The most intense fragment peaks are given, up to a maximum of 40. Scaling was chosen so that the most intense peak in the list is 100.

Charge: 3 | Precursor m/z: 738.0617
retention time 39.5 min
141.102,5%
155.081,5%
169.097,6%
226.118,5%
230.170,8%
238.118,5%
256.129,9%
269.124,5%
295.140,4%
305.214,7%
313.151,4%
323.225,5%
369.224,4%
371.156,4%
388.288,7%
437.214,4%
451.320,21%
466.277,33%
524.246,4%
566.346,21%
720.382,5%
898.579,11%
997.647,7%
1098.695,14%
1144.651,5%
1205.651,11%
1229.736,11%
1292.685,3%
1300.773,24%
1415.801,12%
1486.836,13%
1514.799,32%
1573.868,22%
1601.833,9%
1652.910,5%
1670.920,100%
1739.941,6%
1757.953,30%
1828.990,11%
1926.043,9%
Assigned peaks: {"int PA-CO": 141.102, "int GP": 155.081, "int PA": 169.097, "int GPA": 226.118, "int TGP-H2O": 238.118, "int TGP": 256.129, "b4-H2O+": 269.124, "whole tag": 305.214, "int GTGP": 313.151, "y3+": 369.224, "int PSAD": 371.156, "b6-H2O+": 437.214, "y4+": 466.277, "b7-H2O+": 524.246, "y5+": 898.579, "y6+": 997.647, "y7+": 1098.695, "y8+": 1229.736, "y9+": 1300.773, "y10+": 1415.801, "y11+": 1486.836, "y12+": 1573.868, "y13-H2O+": 1652.910, "y13+": 1670.920, "y14-H2O+": 1739.941, "y14+": 1757.953, "y15+": 1828.990, "y16+": 1926.043}
Peptide call: AGTGPASPSADAMTVK[+304.2071]PPPR
Confidence in the match: almost certain, 99%
Mods: a TMTpro tag on K16 | Precursor mass error: -0.4 ppm | Explained intensity: 74% | Bond coverage: 14 of 19 | From protein: Contactin-2 (Cntn2, P22063) | Residues: 896-915 | Organism: Rattus norvegicus | Order taken from the database: A1-G4, P18-R20

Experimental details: This one is from Rattus norvegicus. Sample conditions: material: hippocampus; time: young adult (8 weeks old at start); tmt mix: ethanol gavage and water gavage rats; fraction: 19. Enzyme used for proteolysis: trypsin. The measurements were made on Q Exactive HF.